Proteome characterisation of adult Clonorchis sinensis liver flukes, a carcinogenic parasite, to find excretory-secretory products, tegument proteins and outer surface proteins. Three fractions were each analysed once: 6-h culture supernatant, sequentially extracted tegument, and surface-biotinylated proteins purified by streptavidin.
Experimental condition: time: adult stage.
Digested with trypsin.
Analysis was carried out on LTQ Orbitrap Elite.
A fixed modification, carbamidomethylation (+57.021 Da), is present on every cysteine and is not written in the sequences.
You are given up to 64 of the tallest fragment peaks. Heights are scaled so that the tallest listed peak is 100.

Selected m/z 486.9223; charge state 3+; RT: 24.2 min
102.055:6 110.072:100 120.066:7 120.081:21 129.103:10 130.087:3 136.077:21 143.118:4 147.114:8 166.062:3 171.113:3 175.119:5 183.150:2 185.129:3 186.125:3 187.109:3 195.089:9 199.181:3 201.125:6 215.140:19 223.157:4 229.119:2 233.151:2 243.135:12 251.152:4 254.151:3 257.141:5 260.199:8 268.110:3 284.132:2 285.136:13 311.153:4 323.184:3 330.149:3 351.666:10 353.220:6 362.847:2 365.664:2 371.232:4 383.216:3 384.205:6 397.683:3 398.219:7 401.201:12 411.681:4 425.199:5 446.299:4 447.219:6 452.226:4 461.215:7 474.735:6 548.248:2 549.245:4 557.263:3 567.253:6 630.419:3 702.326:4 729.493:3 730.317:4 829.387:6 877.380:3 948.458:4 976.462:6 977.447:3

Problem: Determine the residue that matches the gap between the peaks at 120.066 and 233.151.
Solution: The gap comes to 113.085. The residue that fits is leucine or isoleucine (L/I), residue mass 113.084.

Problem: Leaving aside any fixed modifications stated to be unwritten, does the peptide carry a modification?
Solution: Modifications to report: none.

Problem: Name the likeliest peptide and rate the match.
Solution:
#1 HGKEDYVFHLLT: 99%

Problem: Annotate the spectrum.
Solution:
102.055: y1-H2O
110.072: imm H
120.066: y1
120.081: imm F
136.077: imm Y
186.125: int GK
195.089: b2
215.140: y2-H2O
223.157: int HL-CO
233.151: y2
251.152: int HL
257.141: int FH-CO
284.132: b5^2+
285.136: int FH
323.184: b3
365.664: b6^2+
384.205: int VFH
398.219: int FHL
452.226: b4
548.248: b9-H2O^2+
549.245: b5-H2O
557.263: b9^2+
567.253: b5
702.326: a6
730.317: b6
829.387: b7
948.458: a8
976.462: b8

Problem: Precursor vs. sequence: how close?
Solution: Theoretical m/z = 486.9174, thus error = +10.1 ppm.

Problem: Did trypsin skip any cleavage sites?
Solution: n = 1; after K3.